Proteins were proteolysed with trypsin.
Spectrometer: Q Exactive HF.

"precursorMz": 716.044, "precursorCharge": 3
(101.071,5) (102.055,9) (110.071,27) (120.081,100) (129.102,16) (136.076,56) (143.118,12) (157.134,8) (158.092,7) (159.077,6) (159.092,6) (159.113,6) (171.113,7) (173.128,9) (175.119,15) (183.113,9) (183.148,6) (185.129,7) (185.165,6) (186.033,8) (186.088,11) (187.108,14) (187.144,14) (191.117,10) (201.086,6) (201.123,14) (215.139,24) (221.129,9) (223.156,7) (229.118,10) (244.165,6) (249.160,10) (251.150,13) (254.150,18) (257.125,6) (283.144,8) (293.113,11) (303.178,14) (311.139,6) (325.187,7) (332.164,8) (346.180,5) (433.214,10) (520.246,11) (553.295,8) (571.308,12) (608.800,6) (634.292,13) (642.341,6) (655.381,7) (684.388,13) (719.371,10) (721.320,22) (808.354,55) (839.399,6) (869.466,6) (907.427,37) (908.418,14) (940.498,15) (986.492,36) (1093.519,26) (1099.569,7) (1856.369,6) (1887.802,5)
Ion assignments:
y8	808.35
y9	907.43
y11	1093.52
y7	721.32
b3-H2O	254.15
y1	175.12
b10	940.50
b2	201.12
b7	684.39
y6	634.29
b6	571.31
y5	520.25
y4	433.21
immonium E	102.06
b2-H2O	183.11
a2	173.13
b6-H2O	553.30
y1-NH3	158.09
a3	244.17
ANA internal	257.13
b9	869.47
y3	346.18
Peptide matches:
  LSAVEAIANAISVVSSNSSGNR (confidence 0.99)
Modified residues: none
Formula: C88H152N28O34
Backbone bonds with an ion: 14 of 21
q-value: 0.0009
Precursor neutral mass: 2145.110 Da